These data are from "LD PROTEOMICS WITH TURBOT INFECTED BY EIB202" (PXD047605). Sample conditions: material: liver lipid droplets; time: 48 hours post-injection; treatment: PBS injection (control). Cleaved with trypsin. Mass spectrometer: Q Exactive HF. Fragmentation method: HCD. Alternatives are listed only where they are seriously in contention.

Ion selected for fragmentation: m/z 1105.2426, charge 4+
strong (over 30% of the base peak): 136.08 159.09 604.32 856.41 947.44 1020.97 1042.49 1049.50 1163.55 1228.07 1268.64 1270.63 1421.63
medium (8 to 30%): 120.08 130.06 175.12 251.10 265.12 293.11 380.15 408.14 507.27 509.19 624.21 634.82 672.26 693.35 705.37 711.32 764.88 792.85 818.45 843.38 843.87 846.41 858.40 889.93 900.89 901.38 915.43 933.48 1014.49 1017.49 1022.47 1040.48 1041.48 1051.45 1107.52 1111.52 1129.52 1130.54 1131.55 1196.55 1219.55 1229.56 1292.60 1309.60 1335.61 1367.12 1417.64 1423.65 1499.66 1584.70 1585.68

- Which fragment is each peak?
  Imm-F 120.08; Imm-Y 136.08; Imm-W 159.09; y1 175.12; int. SY 251.10; int. YT 265.12; int. YE 293.11; int. SYE 380.15; int. DYE 408.14; b5 507.27; int. EYTD 509.19; y5 604.32; y11^2 634.82; b6 693.35; y6 705.37; b11^2 711.32; y13^2 764.88; b12^2 792.85; y7 818.45; b13^2 843.38; b13^2 isotope 843.87; y14^2 846.41; b7 856.41; y15^2 889.93; b14^2 900.89; y8 933.48; y16^2 947.44; a8 1014.49; y18-CH4SO^2 1017.49; y17^2 1020.97; y18-H2O^2 1040.48; b8 1042.49; y18^2 1049.50; b9-H2O 1111.52; b9 1129.52; y20-CH4SO^2 1131.55; y20^2 1163.55; y21-NH3^2 1219.55; y21^2 1228.07; y11 1268.64; b10 1292.60; y22^2 1309.60; y23^2 1367.12; y24^2 1417.64; b11 1421.63; b12 1584.70

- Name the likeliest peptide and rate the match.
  {"ALGHQWYWSYEYTDYEDLGFDSYM(ox)IPTHDLTPGQFR": 0.99}

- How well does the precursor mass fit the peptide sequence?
  The calculated m/z equals 1105.2416; accordingly, the error equals +0.9 ppm.

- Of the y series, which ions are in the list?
  y1, y5, y6, y7, y8, y11, y13, y14, y15, y16, y17, y18, y20, y21, y22, y23 and y24.